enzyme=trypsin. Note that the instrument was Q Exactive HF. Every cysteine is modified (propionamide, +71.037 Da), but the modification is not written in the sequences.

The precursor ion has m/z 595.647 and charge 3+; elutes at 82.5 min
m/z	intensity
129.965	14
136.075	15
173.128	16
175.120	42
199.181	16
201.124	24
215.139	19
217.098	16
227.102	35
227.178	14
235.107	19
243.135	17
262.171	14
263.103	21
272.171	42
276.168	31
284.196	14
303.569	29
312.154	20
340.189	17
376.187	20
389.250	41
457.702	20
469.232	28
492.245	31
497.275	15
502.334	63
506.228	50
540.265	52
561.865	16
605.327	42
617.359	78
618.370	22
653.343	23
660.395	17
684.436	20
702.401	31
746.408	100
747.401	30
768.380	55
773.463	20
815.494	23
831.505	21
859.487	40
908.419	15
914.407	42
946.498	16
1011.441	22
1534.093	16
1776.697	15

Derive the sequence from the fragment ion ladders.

Neutral mass 1783.919 Da (precursor m/z 595.647, 3+).

The y ladder begins at 19.018 (water plus a proton) and is read from the C-terminus:
y1 175.120: +156.102 = R
y2 276.168: +101.048 = T
y3 389.250: +113.082 = L/I
y4 502.334: +113.084 = L/I
y5 617.359: +115.025 = D
y6 746.408: +129.049 = E
y7 859.487: +113.079 = L/I
Whole peptide (MH+) minus the last y ion: 925.44 = a stretch of undetermined residues

In the b series, reading runs from the N-terminus and begins at a proton (1.007):
b2 227.102: +226.095 = a mass that would fit E + P
b3 340.189: +113.087 = L/I
b4 469.232: +129.043 = E
b5 540.265: +71.033 = A
b6 653.343: +113.078 = L/I
b7 768.380: +115.037 = D

Between the cleavages of b 768.380 and y 859.487, by the precursor mass: 158.07 = a mass that would fit A + S, or G + T

That gives {226.095}LEALD{158.07}LEDLLTR; these steps do not settle the rest. L = Leu or Ile.

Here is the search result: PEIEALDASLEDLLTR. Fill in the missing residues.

The gap of 226.095 is PE, calculated 226.095.
The gap of 158.07 is AS, calculated 158.069.
The whole peptide comes to 1783.920 Da, against 1783.919 measured.

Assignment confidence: 99%
Ion assignments: 173.128 int(SL-CO); 175.120 y1; 201.124 int(SL); 215.139 int(LT); 227.102 b2; 243.135 int(EI); 276.168 y2; 340.189 b3; 389.250 y3; 469.232 b4; 502.334 y4; 540.265 b5; 617.359 y5; 653.343 b6; 746.408 y6; 768.380 b7; 859.487 y7; 908.419 b9-H2O